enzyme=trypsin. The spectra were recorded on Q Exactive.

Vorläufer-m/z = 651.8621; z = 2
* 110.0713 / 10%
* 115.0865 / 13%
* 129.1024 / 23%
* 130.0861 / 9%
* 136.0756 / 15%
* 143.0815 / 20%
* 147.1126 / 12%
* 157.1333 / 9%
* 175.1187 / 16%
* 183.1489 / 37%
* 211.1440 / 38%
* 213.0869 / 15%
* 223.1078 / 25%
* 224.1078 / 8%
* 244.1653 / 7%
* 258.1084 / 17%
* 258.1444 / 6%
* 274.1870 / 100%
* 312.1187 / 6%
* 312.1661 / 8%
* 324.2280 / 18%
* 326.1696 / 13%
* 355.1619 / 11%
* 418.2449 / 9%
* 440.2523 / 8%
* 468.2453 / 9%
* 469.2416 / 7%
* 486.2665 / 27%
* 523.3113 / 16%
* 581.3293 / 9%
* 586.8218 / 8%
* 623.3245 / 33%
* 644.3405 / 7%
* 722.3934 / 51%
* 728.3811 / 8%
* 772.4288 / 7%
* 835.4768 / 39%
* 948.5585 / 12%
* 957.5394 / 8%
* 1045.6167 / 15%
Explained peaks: y_1 = 175.1187 | y_2 = 274.1870 | y_4 = 486.2665 | y_5 = 623.3245 | y_6 = 722.3934 | y_7 = 835.4768 | y_7 2+ = 418.2449 | y_8 = 948.5585 | y_9 = 1045.6167 | y_9 2+ = 523.3113 | b_2 = 143.0815 | b_3 = 258.1084 | b_4 = 355.1619 | b_5 = 468.2453 | b_6 = 581.3293 | y_4-NH3 = 469.2416 | a_2 = 115.0865 | a_5 = 440.2523 | internal-PI-CO = 183.1489 | internal-PI = 211.1440 | internal-DP = 213.0869 | internal-PII = 324.2280 | internal-DPI = 326.1696 | imm H = 110.0713
Suggested sequence: AADPIIVHPDVR
Confidence in the match: 99%
Modifications: none
Error: +0.4 ppm
Intensity explained: 77%
Backbone bonds with an ion: 9 of 11